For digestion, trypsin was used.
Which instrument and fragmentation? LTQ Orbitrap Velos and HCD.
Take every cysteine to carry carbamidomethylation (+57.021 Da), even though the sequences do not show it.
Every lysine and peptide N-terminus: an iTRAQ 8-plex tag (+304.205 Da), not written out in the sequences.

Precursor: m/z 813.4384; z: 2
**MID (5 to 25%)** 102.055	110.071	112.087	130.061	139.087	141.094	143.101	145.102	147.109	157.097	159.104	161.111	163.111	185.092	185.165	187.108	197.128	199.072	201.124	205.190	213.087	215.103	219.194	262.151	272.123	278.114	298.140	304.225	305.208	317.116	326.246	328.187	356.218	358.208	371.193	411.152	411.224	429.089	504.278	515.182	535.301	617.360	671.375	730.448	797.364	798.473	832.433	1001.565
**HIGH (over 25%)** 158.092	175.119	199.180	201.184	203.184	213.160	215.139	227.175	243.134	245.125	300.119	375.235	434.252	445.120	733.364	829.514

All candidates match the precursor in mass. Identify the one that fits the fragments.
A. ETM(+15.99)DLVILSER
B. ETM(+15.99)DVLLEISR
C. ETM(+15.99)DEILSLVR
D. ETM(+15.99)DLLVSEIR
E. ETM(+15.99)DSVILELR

Final answer: B, ETM(+15.99)DVLLEISR. Matches among the b and y ions: 7 for A, 10 for B, 5 for C, 6 for D and 5 for E.

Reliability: 99%
Ions assigned:
imm E	102.055
imm R-17	112.087
y1-17	158.092
y1	175.119
y2-17	245.125
y2	262.151
intact tag	305.208
internal VLL	326.246
internal DVL	328.187
internal LLE	356.218
y3-17	358.208
y3	375.235
b1	434.252
y4	504.278
b2	535.301
y5	617.360
y6	730.448
b4-64	733.364
b4	797.364
y7	829.514
b5-64	832.433